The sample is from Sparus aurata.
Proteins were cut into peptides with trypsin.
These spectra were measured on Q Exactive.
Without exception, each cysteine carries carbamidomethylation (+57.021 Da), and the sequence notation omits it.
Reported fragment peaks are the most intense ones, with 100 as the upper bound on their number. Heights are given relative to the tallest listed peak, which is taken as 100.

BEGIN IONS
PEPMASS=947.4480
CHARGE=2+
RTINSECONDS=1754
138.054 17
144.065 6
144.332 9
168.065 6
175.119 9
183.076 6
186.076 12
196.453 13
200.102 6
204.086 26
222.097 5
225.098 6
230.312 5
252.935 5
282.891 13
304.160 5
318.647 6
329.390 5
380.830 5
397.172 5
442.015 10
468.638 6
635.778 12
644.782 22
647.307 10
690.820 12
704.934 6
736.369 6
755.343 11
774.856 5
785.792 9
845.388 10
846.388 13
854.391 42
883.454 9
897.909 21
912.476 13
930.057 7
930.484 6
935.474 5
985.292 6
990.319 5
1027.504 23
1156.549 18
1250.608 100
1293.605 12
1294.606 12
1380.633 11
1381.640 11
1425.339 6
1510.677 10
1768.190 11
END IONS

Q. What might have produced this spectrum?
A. VSPTESHEDSSTTVVYR
ID confidence: 0.99

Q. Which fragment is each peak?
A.
- 175.119: y1
- 647.307: y11++
- 690.820: y12++
- 755.343: y13++
- 845.388: y15-H2O++
- 854.391: y15++
- 897.909: y16++
- 912.476: y8
- 1027.504: y9
- 1156.549: y10
- 1293.605: y11
- 1294.606: y11 13C
- 1380.633: y12
- 1381.640: y12 13C

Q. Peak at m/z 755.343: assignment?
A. The signal at m/z 755.343 is annotated y13++: the last 13 residues (ESHEDSSTTVVYR), charge 2+.